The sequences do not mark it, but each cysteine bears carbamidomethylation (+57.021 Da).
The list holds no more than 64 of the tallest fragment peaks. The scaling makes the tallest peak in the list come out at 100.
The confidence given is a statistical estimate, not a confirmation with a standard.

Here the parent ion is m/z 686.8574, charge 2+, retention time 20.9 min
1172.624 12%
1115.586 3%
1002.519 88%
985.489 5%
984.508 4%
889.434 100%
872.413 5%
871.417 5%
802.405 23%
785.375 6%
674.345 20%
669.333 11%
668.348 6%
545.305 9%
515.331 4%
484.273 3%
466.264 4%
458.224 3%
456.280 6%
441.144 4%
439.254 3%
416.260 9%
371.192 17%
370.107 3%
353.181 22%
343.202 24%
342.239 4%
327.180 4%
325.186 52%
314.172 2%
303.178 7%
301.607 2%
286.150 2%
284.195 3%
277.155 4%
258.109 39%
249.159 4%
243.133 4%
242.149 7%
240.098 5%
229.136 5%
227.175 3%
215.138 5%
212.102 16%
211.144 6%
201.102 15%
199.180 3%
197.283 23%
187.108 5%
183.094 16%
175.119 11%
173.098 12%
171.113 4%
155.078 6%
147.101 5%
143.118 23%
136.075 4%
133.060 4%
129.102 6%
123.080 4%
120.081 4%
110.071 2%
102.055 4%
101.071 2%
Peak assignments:
* 175.119 = y1
* 303.178 = y2
* 416.260 = y3
* 545.305 = y4
* 674.345 = y5
* 802.405 = y6
* 889.434 = y7
* 1002.519 = y8
* 1172.624 = y10
* 258.109 = b3
* 371.192 = b4
* 484.273 = b5
* 286.150 = y2-NH3
* 785.375 = y6-NH3
* 871.417 = y7-H2O
* 872.413 = y7-NH3
* 984.508 = y8-H2O
* 985.489 = y8-NH3
* 240.098 = b3-H2O
* 353.181 = b4-H2O
* 466.264 = b5-H2O
* 102.055 = a1
* 456.280 = a5
* 143.118 = GI-CO internal
* 171.113 = GI internal
* 199.180 = IL-CO internal
* 215.138 = EL-CO internal
* 227.175 = IL internal
* 242.149 = LQ internal
* 243.133 = EL internal
* 284.195 = GIL internal
* 458.224 = LSQE internal
* 101.071 = immonium Q
Candidates, best first: {"EAGILSQEELQR": "99%"}
Modified residues: none; Calculated mass: 1371.6994 Da; Matched intensity: 64%; Backbone bonds with an ion: 10 of 11; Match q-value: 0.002; Protein match: Plectin (Plec, Q9QXS1); Residues: 2804-2815; Taxon: Mus musculus; Specificity: one end was not made by the enzyme

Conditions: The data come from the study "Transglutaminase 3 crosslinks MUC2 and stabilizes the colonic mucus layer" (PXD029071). Sampled organism(s): Mus musculus. Conditions of this sample: strain: C57BL/6N; material: colonic mucus, MUC2 gel band; genotype: wild type. Digestion: trypsin. Measurements were performed with Q Exactive HF as the instrument.